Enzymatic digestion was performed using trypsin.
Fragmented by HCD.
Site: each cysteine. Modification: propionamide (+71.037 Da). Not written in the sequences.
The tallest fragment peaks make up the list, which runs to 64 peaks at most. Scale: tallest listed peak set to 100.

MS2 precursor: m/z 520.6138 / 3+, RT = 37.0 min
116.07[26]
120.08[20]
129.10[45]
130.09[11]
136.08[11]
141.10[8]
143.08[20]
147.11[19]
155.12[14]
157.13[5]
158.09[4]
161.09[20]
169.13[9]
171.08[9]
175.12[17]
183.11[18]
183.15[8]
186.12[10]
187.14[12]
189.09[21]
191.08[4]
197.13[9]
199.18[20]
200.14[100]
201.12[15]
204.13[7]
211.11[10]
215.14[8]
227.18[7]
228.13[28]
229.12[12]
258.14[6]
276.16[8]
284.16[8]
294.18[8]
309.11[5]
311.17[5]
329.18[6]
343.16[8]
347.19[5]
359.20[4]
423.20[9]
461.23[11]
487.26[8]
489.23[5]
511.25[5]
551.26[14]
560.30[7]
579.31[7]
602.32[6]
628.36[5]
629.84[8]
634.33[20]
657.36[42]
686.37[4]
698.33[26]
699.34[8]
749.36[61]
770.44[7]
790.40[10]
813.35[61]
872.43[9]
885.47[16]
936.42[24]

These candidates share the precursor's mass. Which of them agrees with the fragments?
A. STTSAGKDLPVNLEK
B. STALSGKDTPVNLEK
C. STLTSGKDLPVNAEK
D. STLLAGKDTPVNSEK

STLTSGKDLPVNAEK, choice C. Matched b and y ions stand at 3 for A, 3 for B, 13 for C and 4 for D.

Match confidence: secure, 99%
Fragment matches: 129.10 y1-18 | 130.09 y1-17 | 147.11 y1 | 161.09 a2 | 171.08 b2-18 | 189.09 b2 | 258.14 y2-18 | 284.16 b3-18 | 311.17 int(PVN) | 329.18 y6^2 | 347.19 y3 | 461.23 y4 | 511.25 int(PVNAE) | 560.30 y5 | 579.31 y11^2 | 629.84 y12^2 | 634.33 b13-17^2 | 657.36 y6 | 686.37 y13^2 | 770.44 y7 | 790.40 b8 | 885.47 y8